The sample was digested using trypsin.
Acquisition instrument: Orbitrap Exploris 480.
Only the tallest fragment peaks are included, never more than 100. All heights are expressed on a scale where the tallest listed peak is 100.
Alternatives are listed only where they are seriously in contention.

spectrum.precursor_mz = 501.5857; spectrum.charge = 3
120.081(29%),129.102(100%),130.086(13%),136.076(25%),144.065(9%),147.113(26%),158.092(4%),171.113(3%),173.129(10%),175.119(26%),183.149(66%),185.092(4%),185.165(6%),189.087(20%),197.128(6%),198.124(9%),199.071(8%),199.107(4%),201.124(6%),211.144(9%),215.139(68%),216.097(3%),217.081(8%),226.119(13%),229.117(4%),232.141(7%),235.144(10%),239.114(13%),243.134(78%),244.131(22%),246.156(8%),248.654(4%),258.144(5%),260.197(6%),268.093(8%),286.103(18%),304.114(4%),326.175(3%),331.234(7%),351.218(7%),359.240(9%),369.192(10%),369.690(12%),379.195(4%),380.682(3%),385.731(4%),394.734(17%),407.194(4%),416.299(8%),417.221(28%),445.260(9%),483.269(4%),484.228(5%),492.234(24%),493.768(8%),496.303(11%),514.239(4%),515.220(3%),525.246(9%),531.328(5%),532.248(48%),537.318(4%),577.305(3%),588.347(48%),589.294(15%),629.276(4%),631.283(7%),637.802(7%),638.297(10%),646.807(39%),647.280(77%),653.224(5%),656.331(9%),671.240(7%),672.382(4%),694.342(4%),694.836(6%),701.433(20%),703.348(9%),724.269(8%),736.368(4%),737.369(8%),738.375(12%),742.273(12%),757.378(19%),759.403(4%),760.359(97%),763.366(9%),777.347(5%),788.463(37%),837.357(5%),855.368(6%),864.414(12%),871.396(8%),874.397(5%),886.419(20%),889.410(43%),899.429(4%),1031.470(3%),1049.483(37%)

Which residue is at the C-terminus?
Arginine, symbol R.

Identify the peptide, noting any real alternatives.
PIDKYETC[+57.0215]HLAR
P(correct): 99%

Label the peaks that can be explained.
136.076	immonium Y
158.092	y1-NH3
175.119	y1
183.149	a2
211.144	b2
246.156	y2
248.654	y4++
326.175	b3
359.240	y3
379.195	y6++
407.194	internal DKY
496.303	y4
525.246	y8++
589.294	y9++
637.802	y10-H2O++
638.297	y10-NH3++
646.807	y10++
656.331	y5
694.342	y11-H2O++
694.836	y11-NH3++
703.348	y11++
757.378	y6
886.419	y7
1031.470	y8-H2O
1049.483	y8

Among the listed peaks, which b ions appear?
b2 and b3.

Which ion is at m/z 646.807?
The identity of the m/z 646.807 peak is y10++: the last 10 residues (DKYETCHLAR), charge 2+.

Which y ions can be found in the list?
y1, y2, y3, y4, y5, y6, y7, y8, y9, y10 and y11.

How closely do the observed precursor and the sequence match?
The expected m/z is 501.5855, making the error +0.3 ppm.